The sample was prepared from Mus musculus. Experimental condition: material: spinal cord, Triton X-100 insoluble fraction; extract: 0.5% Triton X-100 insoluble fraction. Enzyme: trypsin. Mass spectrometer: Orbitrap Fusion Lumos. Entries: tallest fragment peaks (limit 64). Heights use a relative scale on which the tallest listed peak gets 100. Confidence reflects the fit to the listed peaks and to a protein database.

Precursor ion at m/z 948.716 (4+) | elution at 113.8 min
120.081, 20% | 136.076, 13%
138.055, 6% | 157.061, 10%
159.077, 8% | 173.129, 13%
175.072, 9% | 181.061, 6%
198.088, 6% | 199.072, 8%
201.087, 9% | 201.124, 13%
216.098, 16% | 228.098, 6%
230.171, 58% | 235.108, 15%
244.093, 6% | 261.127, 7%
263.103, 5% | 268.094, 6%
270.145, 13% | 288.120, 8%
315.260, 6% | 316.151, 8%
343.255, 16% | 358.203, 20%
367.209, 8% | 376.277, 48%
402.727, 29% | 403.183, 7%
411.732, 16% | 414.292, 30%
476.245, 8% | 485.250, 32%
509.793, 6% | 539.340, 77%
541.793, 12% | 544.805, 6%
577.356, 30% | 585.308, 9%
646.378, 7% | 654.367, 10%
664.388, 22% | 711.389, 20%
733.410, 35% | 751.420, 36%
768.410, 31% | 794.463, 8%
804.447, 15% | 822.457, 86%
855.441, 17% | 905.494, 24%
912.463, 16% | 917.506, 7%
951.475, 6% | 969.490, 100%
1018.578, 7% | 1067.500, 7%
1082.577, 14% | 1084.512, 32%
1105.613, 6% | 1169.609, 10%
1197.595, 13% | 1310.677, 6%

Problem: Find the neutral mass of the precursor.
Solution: 3790.835 Da, the result of (m/z minus 1.00728) times 4.

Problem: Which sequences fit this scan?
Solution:
1. [TMT6plex]-LAYSSAM[Oxidation]LSSAESSLDFSQSSSLLN[Deamidated]GGSGGDYK[TMT6plex]: 90%

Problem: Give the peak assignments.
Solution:
120.081 → imm. F
136.076 → imm. Y
157.061 → int. SS-H2O
159.077 → int. SA
173.129 → int. LS-CO
175.072 → int. SS
198.088 → int. SQ-H2O
201.087 → int. AE
201.124 → int. LS
216.098 → int. SQ
230.171 → cleaved tag
235.108 → int. AY
261.127 → int. M[Oxidation]L
263.103 → int. DF
288.120 → int. SAE
315.260 → a1
316.151 → int. SLD
343.255 → b1
376.277 → y1
403.183 → int. SSLD
414.292 → b2
476.245 → y8-H2O++
485.250 → y8++
539.340 → y2
577.356 → b3
646.378 → b4-H2O
654.367 → y3
664.388 → b4
711.389 → y4
733.410 → b5-H2O
751.420 → b5
768.410 → y5
794.463 → a6
804.447 → b6-H2O
822.457 → b6
855.441 → y6
905.494 → b7-CH4SO
912.463 → y7
951.475 → b7-H2O
969.490 → b7
1018.578 → b8-CH4SO
1082.577 → b8
1084.512 → y9
1105.613 → b9-CH4SO
1169.609 → b9
1197.595 → y10
1310.677 → y11